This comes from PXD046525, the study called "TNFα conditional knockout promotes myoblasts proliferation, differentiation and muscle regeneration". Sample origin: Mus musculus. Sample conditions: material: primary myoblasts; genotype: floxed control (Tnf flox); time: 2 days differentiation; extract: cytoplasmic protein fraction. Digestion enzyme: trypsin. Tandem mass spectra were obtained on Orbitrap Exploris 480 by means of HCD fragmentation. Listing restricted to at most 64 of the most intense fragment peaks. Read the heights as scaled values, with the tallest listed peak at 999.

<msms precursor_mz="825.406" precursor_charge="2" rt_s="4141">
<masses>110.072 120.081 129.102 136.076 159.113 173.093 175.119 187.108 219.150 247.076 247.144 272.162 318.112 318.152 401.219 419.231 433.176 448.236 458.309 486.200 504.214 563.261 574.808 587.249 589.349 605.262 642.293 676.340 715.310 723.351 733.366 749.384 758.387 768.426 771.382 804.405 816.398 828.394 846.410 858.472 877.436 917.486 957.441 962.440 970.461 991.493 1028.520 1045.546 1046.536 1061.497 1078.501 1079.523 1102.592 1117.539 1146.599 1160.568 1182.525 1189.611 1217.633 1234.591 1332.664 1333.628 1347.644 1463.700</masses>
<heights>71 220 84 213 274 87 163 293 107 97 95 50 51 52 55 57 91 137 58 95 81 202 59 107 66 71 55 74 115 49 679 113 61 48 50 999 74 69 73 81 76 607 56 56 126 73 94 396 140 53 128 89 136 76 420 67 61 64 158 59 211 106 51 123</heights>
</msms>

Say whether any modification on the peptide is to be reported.
Yes, the following: deamidation on N12 and carbamidomethylation on C13.

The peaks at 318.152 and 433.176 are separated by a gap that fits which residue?
The gap is 115.024, which matches aspartate (D), residue mass 115.027.

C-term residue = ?
R (arginine).

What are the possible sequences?
1. SVMDATQIAGLN[Deamidated]C[Carbamidomethyl]LR, probability 99%

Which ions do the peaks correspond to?
159.113 a_2, 173.093 AT internal, 175.119 y_1, 187.108 b_2, 247.076 MD internal, 318.112 MDA internal, 318.152 b_3, 433.176 b_4, 448.236 y_3, 486.200 b_5-H2O, 504.214 b_5, 563.261 y_4, 587.249 b_6-H2O, 605.262 b_6, 676.340 y_5, 715.310 b_7-H2O, 723.351 y_13-H2O^2+, 733.366 y_6, 804.405 y_7, 816.398 p-H2O^2+, 828.394 b_8-H2O, 846.410 b_8, 917.486 y_8, 957.441 b_10-NH3, 1028.520 y_9-NH3, 1045.546 y_9, 1146.599 y_10, 1217.633 y_11, 1332.664 y_12, 1463.700 y_13

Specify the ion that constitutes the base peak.
The signal at m/z 804.405 is annotated y_7: the last 7 residues (AGLNCLR), charge 1+.